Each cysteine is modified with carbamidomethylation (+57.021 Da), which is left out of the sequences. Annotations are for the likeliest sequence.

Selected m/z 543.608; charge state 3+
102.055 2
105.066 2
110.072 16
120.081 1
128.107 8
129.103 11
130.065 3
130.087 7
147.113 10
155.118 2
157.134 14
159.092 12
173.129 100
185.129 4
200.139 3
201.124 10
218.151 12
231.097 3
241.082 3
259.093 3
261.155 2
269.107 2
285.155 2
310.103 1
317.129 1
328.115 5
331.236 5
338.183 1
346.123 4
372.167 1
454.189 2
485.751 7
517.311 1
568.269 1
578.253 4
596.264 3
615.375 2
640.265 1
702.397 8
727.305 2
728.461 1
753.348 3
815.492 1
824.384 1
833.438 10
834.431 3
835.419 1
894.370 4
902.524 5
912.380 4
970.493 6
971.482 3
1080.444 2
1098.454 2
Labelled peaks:
y1	147.113
y2	218.151
y3	331.236
y4	517.311
y6	702.397
y7	833.438
y8	970.493
y8^2	485.751
b2	201.124
y1-H2O	129.103
y1-NH3	130.087
y2-H2O	200.139
a2	173.129
int LA-CO	157.134
int LA	185.129
int EE-CO	231.097
int EE-H2O	241.082
int EE	259.093
int HM	269.107
int MGQ	317.129
int EES-H2O	328.115
int SIH	338.183
int EES	346.123
int GQW	372.167
int HMGQ	454.189
imm(E)	102.055
imm(H)	110.072
imm(W)	159.092
Call: SIEESIHMGQWLAK
Conf.: 99%
Modified residues: none
Elemental formula: C72H113N19O22S
Calculated mass: 1627.8028 Da
Precursor neutral mass: 1627.802 Da

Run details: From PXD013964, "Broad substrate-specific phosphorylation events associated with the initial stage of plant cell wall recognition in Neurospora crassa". This one is from Neurospora crassa. Conditions of this sample: strain: FGSC 2489; genotype: wild type; medium: Vogel's salts, pre-grown on 2% sucrose; treatment: D-galacturonic acid + L-rhamnose; dose: 1 mM each; time: 2 minute. The protease used was trypsin. Mass spectrometer used: Q Exactive.